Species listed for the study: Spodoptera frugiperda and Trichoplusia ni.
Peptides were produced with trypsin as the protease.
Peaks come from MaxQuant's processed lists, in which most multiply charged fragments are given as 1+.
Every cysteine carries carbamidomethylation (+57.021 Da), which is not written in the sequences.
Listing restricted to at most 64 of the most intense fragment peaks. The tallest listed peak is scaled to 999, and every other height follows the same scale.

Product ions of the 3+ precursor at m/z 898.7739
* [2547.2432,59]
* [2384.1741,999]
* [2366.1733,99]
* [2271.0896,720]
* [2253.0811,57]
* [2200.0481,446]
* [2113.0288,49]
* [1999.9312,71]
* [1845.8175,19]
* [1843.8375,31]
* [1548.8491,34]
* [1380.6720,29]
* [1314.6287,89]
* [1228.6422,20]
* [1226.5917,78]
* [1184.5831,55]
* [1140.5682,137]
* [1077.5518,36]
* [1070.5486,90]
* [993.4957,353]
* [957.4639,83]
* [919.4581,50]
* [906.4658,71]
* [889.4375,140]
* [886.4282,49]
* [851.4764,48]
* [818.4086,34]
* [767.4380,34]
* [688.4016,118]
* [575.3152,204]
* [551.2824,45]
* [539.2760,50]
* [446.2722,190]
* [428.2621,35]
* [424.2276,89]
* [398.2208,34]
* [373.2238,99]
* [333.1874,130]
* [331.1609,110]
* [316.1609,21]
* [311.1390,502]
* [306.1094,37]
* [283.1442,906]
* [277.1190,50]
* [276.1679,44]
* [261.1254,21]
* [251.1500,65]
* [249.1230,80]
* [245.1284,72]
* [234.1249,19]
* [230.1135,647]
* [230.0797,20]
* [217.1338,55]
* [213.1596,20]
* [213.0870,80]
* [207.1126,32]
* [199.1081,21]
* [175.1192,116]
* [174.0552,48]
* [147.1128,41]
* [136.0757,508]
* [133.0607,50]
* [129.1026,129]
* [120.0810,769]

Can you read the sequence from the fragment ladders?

The precursor appears at m/z 898.7739 with charge 3+; its neutral mass is 2693.300 Da.

y series, read from the C-terminus, starting from water plus a proton (19.018):
y1 175.1192: +156.1014 = R
y2 276.1679: +101.0487 = T
y3 333.1874: +57.0195 = G
y4 446.2722: +113.0848 = L/I
y5 575.3152: +129.0430 = E
y6 688.4016: +113.0864 = L/I
y 906.4658: +218.0642 = tentatively A + M(+15.99), or M + S, order unknown
y 993.4957: +87.0299 = S
y 1140.5682: +147.0725 = F
y 1314.6287: +174.0605 = maybe S + S
y 1843.8375: +529.2088 = a gap, left open
y 1999.9312: +156.0937 = R
y 2113.0288: +113.0976 = L/I
y 2200.0481: +87.0193 = S
y 2271.0896: +71.0415 = A
y 2384.1741: +113.0845 = L/I
y 2547.2432: +163.0691 = Y
The whole peptide (MH+) lies 147.06 above the last y ion, matching F

With a proton (1.007) as the starting point, the b ladder from the N-terminus reads:
b2 311.1390: +310.1317 = tentatively F + Y, order unknown
b3 424.2276: +113.0886 = L/I
b 851.4764: +427.2488 = a gap, left open
b 1380.6720: +529.1956 = a gap, left open

From these steps alone: FYLASLR[gap 529.1956][gap 174.0605]FS[gap 218.0642]LELGTR. Each L may be isoleucine.

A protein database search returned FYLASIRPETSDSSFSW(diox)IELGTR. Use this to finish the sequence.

Gap 529.1956 -> PETSD (529.202)
Gap 174.0605 -> SS (174.064)
Gap 218.0642 -> W(diox) (218.069)
The whole peptide comes to 2693.297 Da, against 2693.300 measured.

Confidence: fairly high
Peak annotations:
120.0810: Imm-F
136.0757: Imm-Y
175.1192: y1
276.1679: y2
283.1442: a2
306.1094: internal-SW(diox)
311.1390: b2
316.1609: y3-NH3
333.1874: y3
424.2276: b3
428.2621: y4-H2O
446.2722: y4
575.3152: y5
688.4016: y6
851.4764: b7
889.4375: y7-NH3
906.4658: y7
993.4957: y8
1140.5682: y9
1314.6287: y11
1380.6720: b12
1843.8375: y16
1999.9312: y17
2113.0288: y18
2200.0481: y19
2253.0811: y20-H2O
2271.0896: y20
2366.1733: y21-H2O
2384.1741: y21
2547.2432: y22